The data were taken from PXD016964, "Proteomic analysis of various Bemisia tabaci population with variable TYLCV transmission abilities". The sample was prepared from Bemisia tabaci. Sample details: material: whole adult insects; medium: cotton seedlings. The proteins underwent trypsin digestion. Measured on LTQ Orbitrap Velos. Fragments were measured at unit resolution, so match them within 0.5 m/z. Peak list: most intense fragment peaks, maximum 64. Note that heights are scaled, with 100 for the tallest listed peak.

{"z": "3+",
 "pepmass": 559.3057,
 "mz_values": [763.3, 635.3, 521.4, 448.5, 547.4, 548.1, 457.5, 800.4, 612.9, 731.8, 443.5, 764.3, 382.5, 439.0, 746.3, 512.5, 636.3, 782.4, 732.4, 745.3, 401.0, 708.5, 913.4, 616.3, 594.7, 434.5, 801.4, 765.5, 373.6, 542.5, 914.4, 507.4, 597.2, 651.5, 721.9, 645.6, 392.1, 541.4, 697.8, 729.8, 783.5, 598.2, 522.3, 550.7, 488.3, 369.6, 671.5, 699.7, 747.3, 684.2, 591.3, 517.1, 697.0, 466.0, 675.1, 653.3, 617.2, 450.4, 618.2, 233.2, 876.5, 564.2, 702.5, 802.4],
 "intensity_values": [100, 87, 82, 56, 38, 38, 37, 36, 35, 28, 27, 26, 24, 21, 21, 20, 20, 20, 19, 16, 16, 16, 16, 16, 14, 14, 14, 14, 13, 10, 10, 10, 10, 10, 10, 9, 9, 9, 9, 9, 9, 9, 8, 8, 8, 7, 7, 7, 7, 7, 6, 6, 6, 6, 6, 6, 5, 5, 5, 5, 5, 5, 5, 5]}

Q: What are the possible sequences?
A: {"FLKVPAGSIQANDTSK": "high"}

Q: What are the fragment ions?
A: 233.2 = a2, 401.0 = b8 2+, 439.0 = y8 2+, 448.5 = b9-H2O 2+, 450.4 = y4, 457.5 = b9 2+, 488.3 = b4, 512.5 = b10-H2O 2+, 521.4 = b10 2+, 548.1 = b11-H2O 2+, 564.2 = y5, 594.7 = y12 2+, 635.3 = y6, 636.3 = y6 isotope, 671.5 = b13 2+, 708.5 = y14 2+, 721.9 = b14 2+, 745.3 = y7-H2O, 746.3 = y7-NH3, 747.3 = y7-NH3 isotope, 763.3 = y7, 764.3 = y7 isotope, 782.4 = b8-H2O, 783.5 = b8-H2O isotope, 800.4 = b8, 801.4 = b8 isotope, 876.5 = y8, 913.4 = b9, 914.4 = b9 isotope

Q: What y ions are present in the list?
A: y4, y5, y6, y7, y8, y12 and y14.

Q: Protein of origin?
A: SH3 domain-binding glutamic acid-rich protein (BEMITA_LOCUS11210, A0A9P0AIU0), residues 93 to 108.

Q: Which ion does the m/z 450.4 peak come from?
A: The ion at m/z 450.4 is y4, corresponding to the last 4 residues (DTSK), charge 1+.